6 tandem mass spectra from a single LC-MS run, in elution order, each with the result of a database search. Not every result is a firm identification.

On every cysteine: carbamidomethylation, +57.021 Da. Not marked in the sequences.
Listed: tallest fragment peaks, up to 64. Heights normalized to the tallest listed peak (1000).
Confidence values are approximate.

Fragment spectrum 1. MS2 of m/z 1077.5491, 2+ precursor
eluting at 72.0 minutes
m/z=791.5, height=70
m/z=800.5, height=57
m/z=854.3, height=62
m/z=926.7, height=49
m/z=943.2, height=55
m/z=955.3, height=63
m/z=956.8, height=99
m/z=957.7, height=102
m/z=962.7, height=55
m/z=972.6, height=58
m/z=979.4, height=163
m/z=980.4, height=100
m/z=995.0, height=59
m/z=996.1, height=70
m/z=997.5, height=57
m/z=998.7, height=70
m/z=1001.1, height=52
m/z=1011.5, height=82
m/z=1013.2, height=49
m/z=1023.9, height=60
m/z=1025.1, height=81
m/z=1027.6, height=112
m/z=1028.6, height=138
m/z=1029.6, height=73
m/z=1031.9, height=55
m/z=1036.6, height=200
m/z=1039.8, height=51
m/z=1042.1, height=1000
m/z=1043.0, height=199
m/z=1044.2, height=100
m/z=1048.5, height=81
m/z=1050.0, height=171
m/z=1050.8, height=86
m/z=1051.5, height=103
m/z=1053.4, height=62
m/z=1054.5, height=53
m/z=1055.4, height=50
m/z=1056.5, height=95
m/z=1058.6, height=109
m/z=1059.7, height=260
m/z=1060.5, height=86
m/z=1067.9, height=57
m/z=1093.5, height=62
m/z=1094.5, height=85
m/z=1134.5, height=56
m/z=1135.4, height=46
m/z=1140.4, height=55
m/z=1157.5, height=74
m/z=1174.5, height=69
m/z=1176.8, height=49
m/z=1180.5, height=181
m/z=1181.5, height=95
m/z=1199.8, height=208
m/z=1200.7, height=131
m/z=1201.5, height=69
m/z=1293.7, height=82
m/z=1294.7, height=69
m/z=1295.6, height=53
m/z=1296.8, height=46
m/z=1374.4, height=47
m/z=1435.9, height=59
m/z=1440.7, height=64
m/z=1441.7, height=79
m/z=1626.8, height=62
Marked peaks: 979.4 [y9]; 1093.5 [y10]; 1180.5 [y11]; 1293.7 [y12]; 1440.7 [y13]; 1174.5 [b11]; 1157.5 [b11-NH3]; 980.4 [y9 M+1]; 1181.5 [y11 M+1]; 1294.7 [y12 M+1]
Leading candidate: TPTEVNAFLSNPTTYISAAR with an M+1 precursor
Reliability: 90%
Other possibilities: none
Mods: none
Share of listed intensity explained: 15%
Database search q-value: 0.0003
Precursor neutral mass: 2153.084 Da (M+1 peak)

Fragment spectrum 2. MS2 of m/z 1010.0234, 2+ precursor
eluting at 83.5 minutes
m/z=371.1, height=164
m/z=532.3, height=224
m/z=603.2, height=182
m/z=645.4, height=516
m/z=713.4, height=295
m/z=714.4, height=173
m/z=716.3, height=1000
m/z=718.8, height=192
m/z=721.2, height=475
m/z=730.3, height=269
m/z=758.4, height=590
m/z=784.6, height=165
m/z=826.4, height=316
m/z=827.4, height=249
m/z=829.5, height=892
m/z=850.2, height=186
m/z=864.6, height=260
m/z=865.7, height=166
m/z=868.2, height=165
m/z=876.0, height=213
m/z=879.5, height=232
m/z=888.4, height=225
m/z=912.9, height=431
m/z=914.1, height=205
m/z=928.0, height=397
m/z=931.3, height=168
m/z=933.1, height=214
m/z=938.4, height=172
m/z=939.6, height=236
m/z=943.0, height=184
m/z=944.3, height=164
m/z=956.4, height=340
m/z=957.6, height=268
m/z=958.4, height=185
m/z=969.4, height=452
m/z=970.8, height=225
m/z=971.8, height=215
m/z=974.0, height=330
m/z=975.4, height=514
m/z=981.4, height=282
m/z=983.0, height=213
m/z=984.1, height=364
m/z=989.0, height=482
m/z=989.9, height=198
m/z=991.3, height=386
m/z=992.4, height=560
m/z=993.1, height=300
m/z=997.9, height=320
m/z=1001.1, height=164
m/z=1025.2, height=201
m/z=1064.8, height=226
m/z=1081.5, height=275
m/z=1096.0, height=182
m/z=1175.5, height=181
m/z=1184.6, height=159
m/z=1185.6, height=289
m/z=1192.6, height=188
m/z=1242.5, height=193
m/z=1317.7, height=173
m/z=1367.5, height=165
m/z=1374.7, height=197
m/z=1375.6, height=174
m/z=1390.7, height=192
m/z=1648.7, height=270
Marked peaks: 371.1 [y3]; 713.4 [y6]; 826.4 [y7]; 939.6 [y8]; 1184.6 [y10]; 1192.6 [b10]; 931.3 [b8-NH3]; 1175.5 [b10-NH3]; 714.4 [y6 M+1]
Leading candidate: SQDLYQVNMILDNLPVR with an M+1 precursor
Reliability: 40%
Other possibilities: something unlisted (60%)
Precursor neutral mass: 2018.032 Da (M+1 peak)

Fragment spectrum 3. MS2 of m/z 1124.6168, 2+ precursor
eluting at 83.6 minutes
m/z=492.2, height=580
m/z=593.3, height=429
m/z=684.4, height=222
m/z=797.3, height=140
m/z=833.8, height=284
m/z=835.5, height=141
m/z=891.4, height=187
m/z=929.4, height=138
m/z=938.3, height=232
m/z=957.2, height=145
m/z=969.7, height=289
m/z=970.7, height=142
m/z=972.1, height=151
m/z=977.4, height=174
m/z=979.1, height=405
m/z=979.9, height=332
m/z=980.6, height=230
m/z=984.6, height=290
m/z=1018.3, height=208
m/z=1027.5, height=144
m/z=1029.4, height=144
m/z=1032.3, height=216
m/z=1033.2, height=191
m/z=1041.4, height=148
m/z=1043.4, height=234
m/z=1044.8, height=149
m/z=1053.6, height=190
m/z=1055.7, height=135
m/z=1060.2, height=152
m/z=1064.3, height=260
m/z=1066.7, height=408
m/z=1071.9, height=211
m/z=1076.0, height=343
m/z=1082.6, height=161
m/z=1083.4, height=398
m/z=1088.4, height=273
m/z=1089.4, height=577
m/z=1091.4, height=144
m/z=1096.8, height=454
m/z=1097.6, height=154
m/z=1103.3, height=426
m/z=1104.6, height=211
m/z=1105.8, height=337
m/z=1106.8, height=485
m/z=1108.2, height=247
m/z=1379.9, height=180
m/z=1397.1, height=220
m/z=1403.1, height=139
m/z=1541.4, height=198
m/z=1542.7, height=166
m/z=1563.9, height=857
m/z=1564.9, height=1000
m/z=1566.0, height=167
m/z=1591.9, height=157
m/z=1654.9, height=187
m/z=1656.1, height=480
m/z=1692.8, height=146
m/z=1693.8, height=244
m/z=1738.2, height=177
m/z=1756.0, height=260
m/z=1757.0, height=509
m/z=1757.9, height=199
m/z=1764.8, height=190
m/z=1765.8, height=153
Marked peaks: 492.2 [y4]; 593.3 [y5]; 1563.9 [y14]; 1692.8 [y15]; 684.4 [b7]; 1029.4 [b10]; 1654.9 [b16]; 1756.0 [b17]; 1564.9 [y14 M+1]
Leading candidate: AVTLVAEPFTVENGLLTPTFK with an M+1 precursor
Reliability: 45%
Other possibilities: something unlisted (55%)
Precursor neutral mass: 2247.219 Da (M+1 peak)

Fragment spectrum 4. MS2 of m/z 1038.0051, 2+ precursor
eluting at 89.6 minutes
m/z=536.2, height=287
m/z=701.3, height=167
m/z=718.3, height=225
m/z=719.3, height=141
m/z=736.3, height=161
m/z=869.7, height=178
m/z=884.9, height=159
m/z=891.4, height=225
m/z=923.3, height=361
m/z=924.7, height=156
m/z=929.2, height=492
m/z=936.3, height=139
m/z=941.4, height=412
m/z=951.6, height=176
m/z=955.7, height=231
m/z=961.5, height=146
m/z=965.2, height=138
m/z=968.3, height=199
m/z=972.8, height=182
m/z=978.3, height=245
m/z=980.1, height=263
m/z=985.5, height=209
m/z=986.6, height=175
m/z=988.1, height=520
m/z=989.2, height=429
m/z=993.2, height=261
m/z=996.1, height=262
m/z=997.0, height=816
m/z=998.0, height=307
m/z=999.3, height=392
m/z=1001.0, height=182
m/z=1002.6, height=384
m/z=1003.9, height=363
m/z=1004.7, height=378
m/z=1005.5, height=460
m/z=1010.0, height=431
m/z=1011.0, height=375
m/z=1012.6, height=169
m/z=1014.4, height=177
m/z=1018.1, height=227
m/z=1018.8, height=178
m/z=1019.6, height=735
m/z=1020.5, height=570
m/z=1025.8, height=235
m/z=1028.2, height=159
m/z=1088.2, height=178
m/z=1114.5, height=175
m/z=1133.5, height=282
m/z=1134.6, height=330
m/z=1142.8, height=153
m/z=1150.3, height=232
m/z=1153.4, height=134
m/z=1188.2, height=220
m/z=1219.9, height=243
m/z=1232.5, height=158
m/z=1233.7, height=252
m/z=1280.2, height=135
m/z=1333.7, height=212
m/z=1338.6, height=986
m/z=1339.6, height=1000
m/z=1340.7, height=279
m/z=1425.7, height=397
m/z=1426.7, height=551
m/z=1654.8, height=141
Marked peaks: 891.4 [y8]; 1004.7 [y9]; 1133.5 [y10]; 1232.5 [y11]; 1333.7 [y12]; 941.4 [b8]; 923.3 [b8-H2O]; 1426.7 [b12-H2O]
Leading candidate: FDYSDITVELCTVDGLVK with an M+1 precursor
Reliability: 80%
Other possibilities: something unlisted (20%)
Precursor neutral mass: 2073.996 Da (M+1 peak)

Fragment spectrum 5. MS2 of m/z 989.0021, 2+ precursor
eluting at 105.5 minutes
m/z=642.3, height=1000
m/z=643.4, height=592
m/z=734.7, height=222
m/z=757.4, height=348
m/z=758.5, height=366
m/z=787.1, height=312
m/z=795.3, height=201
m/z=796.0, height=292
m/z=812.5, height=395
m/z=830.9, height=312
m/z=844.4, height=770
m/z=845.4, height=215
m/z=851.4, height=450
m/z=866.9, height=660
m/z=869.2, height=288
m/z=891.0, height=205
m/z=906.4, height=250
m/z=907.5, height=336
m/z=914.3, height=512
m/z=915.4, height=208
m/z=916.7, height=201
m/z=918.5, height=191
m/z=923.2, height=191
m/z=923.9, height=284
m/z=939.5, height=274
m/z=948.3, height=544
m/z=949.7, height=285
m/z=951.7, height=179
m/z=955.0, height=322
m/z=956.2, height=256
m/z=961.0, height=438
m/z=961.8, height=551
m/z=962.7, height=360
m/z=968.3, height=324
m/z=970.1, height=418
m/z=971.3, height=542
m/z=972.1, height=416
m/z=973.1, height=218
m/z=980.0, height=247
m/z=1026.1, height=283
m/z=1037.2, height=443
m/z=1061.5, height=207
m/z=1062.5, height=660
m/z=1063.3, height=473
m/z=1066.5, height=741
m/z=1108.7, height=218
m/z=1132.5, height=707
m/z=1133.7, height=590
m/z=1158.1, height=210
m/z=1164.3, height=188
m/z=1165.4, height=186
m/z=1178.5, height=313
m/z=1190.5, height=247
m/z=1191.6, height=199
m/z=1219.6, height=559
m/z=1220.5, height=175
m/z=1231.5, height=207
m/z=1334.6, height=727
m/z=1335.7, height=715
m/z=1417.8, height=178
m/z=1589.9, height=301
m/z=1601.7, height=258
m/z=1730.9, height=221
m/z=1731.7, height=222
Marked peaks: 642.3 [y6]; 757.4 [y7]; 844.4 [y8]; 1062.5 [y10]; 1190.5 [y11]; 758.5 [y14++]; 914.3 [b8]; 1061.5 [b9]; 1132.5 [b10]; 1219.6 [b11]; 1334.6 [b12]; 1601.7 [b15]; 1730.9 [b16]; 845.4 [y8 M+1]; 1063.3 [y10 M+1]; 1191.6 [y11 M+1]; 1220.5 [b11 M+1]; 1335.7 [b12 M+1]; 1731.7 [b16 M+1]
Leading candidate: DMVDVLLQFASDPGLEVK with an M+1 precursor
Reliability: 98%
Other possibilities: none
Mods: none
Share of listed intensity explained: 37%
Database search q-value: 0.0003
Precursor neutral mass: 1975.990 Da (M+1 peak)

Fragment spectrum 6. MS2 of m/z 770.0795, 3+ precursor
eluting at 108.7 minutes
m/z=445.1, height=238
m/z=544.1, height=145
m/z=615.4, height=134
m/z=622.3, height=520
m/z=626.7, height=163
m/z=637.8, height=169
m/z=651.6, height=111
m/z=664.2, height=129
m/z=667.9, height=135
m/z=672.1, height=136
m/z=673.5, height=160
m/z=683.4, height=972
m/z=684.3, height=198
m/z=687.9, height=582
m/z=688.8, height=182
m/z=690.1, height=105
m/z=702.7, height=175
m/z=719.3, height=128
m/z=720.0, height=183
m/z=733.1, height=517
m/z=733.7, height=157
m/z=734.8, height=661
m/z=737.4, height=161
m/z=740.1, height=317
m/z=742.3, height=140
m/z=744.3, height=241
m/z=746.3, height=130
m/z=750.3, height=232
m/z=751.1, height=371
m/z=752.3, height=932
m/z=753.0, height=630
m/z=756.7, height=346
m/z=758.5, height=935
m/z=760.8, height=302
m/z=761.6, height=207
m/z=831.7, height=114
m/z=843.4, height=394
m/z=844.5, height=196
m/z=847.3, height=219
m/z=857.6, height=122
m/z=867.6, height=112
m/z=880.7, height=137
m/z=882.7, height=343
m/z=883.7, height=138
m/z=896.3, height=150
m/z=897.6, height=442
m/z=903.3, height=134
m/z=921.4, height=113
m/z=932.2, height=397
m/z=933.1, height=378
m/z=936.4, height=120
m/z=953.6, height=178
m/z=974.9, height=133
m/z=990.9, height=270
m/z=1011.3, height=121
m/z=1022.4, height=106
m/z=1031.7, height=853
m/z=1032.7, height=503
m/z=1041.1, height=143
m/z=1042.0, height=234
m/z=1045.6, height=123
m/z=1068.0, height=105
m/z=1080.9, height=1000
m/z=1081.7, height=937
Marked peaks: 445.1 [y4]; 615.4 [y6]; 744.3 [y7]; 843.4 [y8]; 1041.1 [y19++]; 626.7 [b11++]; 683.4 [b12++]; 733.1 [b13++]; 932.2 [b17++]; 1031.7 [b19++]; 1080.9 [b20++]; 903.3 [b8-NH3]; 544.1 [b5 or y5]; 882.7 [y16++ or b16++]; 844.5 [y8 M+1]
Leading candidate: LITTDDNFFANLVVEAVQAVK with an M+1 precursor
Reliability: 90%
Other possibilities: none
Mods: none
Share of listed intensity explained: 31%
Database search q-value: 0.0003
Precursor neutral mass: 2307.217 Da (M+1 peak)

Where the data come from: Proteolysis: trypsin. The technique used to fragment the peptides was CID. The fragment scans are low resolution (about ±0.5 m/z).